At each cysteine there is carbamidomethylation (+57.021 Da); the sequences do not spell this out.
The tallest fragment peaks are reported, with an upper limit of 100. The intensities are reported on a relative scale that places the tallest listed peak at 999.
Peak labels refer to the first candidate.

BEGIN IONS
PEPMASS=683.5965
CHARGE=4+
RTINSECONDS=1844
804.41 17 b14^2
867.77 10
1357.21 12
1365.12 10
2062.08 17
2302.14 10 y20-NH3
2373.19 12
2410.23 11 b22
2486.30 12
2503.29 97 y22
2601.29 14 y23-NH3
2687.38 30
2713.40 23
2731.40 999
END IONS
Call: LDIAQERGERGERPAFTPQSGNFR, 60%

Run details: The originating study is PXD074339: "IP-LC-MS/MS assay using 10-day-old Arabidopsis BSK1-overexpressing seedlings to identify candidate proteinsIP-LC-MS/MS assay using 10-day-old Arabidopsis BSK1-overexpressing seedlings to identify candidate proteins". The analysed material came from Arabidopsis thaliana. Conditions of this sample: material: seedlings; time: 10 days; extract: anti-GFP immunoprecipitation. Protease: trypsin. The instrument was timsTOF Pro, and the fragmentation method was CID.